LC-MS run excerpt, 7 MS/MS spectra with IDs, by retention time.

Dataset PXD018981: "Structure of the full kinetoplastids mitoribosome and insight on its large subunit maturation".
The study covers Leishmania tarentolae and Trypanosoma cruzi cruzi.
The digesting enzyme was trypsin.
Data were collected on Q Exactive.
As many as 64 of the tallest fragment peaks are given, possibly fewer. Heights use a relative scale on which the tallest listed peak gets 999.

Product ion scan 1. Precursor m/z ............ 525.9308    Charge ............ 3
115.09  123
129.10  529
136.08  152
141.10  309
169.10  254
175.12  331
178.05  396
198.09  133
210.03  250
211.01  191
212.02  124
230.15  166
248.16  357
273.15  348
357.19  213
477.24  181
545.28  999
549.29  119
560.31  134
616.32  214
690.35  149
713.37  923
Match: TKTSAAESSPAPWSR
Estimated probability: 90%
Lower-ranked matches: none
Cleavages seen: 6 of 14 | Order not shown by the fragments: T1-K2, T3-A6, E7-S9, P12-S14
Assigned peaks: 141.10: internal-PA-CO | 169.10: internal-PA | 175.12: y1 | 230.15: b2 | 273.15: y4 2+ | 357.19: y6 2+ | 545.28: y4 | 560.31: b6 | 616.32: y5 | 713.37: y6

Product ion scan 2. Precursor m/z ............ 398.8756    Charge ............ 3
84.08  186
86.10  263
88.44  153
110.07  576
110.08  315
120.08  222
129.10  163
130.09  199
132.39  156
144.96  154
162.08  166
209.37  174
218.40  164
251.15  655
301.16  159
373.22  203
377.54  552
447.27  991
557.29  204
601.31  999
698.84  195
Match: HLPVM(ox)PMTPR
Estimated probability: 90%
Lower-ranked matches: none
Cleavages seen: 4 of 9 | Order not shown by the fragments: H1-L2, P3-V4, P6-M7, T8-R10
Assigned peaks: 86.10: immonium L/I | 110.07: immonium H | 251.15: b2 | 301.16: y5 2+ | 373.22: y3 | 377.54: precursor-CH4SO 3+ | 447.27: b4 | 601.31: y5

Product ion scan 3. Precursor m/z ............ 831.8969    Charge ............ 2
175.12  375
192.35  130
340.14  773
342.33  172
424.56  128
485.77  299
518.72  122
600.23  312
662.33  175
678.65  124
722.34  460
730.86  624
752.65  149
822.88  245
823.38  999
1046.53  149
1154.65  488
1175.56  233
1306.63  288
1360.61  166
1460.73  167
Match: AMHMEQYEALRQR
Estimated probability: 90%
Lower-ranked matches: none
Cleavages seen: 5 of 12 | Order not shown by the fragments: A1-M2, M4-E5, Q6-R11
Assigned peaks: 175.12: y1 | 340.14: b3 | 600.23: b5 | 662.33: y10 2+ | 722.34: y11-NH3 2+ | 730.86: y11 2+ | 822.88: precursor-H2O 2+ | 823.38: precursor-NH3 2+ | 1046.53: y8-NH3 | 1360.61: b11

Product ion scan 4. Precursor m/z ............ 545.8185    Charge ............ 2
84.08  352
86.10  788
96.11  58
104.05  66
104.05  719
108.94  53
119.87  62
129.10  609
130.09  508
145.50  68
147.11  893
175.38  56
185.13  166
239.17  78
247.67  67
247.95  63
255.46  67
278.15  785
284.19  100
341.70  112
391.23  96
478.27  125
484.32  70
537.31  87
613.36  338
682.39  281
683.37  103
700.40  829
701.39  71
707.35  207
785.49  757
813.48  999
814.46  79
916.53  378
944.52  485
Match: RTIIESIMK
Estimated probability: 99%
Lower-ranked matches: none
Cleavages seen: 4 of 8 | Order not shown by the fragments: R1-E5
Assigned peaks: 84.08: immonium K-NH3 | 86.10: immonium L/I | 104.05: immonium M | 129.10: y1-H2O | 130.09: y1-NH3 | 147.11: y1 | 278.15: y2 | 341.70: b6-H2O 2+ | 391.23: y3 | 478.27: y4 | 537.31: precursor-NH3 2+ | 613.36: b5 | 682.39: b6-H2O | 683.37: b6-NH3 | 700.40: b6 | 785.49: a7 | 813.48: b7 | 944.52: b8

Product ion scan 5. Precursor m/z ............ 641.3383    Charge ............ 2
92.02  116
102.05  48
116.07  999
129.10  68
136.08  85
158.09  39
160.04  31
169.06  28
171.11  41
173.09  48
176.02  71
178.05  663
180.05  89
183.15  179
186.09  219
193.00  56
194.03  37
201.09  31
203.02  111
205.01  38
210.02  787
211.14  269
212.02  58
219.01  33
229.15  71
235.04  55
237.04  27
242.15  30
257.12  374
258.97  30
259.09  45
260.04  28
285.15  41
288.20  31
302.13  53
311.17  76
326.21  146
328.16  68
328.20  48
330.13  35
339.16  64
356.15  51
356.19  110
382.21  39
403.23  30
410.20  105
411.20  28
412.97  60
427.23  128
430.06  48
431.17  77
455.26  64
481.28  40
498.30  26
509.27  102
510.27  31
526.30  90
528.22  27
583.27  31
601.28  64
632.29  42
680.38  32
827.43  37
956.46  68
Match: ANAVAVTAEEPLP
Estimated probability: 99%
Lower-ranked matches: none
Cleavages seen: 9 of 12 | Order not shown by the fragments: A1-N2, T7-E9
Assigned peaks: 102.05: immonium E | 116.07: y1 | 158.09: a2 | 169.06: b2-NH3 | 186.09: b2 | 211.14: y2-H2O | 229.15: y2 | 242.15: internal-AVA | 257.12: b3 | 285.15: internal-NAV | 302.13: internal-TAE | 326.21: y3 | 328.20: a4 | 330.13: internal-AEE | 339.16: b4-NH3 | 356.15: internal-EEP | 356.19: b4 | 410.20: b5-NH3 | 427.23: b5 | 431.17: internal-TAEE | 509.27: b6-NH3 | 526.30: b6 | 680.38: b8-H2O | 827.43: b9 | 956.46: b10

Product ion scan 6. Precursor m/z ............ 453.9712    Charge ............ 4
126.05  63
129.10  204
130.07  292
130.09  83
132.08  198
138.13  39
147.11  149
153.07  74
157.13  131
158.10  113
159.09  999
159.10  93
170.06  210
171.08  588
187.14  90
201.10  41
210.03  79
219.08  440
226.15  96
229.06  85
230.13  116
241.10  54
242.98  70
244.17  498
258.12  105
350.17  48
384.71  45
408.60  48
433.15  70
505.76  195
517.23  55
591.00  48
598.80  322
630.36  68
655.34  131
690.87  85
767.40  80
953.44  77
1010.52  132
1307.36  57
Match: DMWALWGWHRTEPK
Estimated probability: 99%
Lower-ranked matches: none
Cleavages seen: 7 of 13 | Order not shown by the fragments: D1-W3, G7-H9, R10-E12
Assigned peaks: 129.10: y1-H2O | 130.09: y1-NH3 | 147.11: y1 | 159.09: immonium W | 219.08: a2 | 226.15: y2-H2O | 229.06: b2-H2O | 230.13: internal-WA-CO | 244.17: y2 | 258.12: internal-WA | 433.15: b3 | 505.76: y8 2+ | 598.80: y9 2+ | 630.36: y5 | 655.34: y10 2+ | 690.87: y11 2+ | 1010.52: y8

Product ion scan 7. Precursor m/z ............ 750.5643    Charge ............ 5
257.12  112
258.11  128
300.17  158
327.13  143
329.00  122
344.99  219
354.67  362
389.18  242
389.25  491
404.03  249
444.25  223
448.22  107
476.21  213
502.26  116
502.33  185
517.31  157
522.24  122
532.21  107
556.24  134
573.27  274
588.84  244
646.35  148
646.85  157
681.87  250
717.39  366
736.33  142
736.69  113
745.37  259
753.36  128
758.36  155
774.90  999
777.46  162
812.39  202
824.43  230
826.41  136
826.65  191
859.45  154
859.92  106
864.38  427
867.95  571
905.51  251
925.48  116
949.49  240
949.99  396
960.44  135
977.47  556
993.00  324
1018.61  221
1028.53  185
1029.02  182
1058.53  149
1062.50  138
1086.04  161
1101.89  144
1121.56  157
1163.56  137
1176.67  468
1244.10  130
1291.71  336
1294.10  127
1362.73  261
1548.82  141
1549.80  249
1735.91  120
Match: FVDNPYQLWTDEANASYSVDAADGTIQQFIGGKK
Estimated probability: 99%
Lower-ranked matches: none
Cleavages seen: 21 of 33 | Order not shown by the fragments: F1-N4, T10-N14, G24-T25, Q28-F29, G31-K34
Assigned peaks: 257.12: internal-QQ | 258.11: internal-DAA | 300.17: internal-LW | 327.13: internal-DNP | 389.18: internal-PYQ | 389.25: y4 | 448.22: a4 | 476.21: b4 | 502.26: internal-PYQL | 502.33: y5 | 556.24: b5-NH3 | 573.27: b5 | 588.84: y11 2+ | 646.35: y12 2+ | 646.85: y12 2+ isotope | 681.87: y13 2+ | 717.39: y14 2+ | 736.33: b6 | 774.90: y15 2+ | 777.46: y7 | 824.43: y16 2+ | 859.45: y17-NH3 2+ | 864.38: b7 | 867.95: y17 2+ | 905.51: y8 | 949.49: y18 2+ | 949.99: y18 2+ isotope | 960.44: b8-NH3 | 977.47: b8 | 993.00: y19 2+ | 1018.61: y9 | 1028.53: y20 2+ | 1163.56: b9 | 1176.67: y11 | 1291.71: y12 | 1362.73: y13 | 1548.82: y15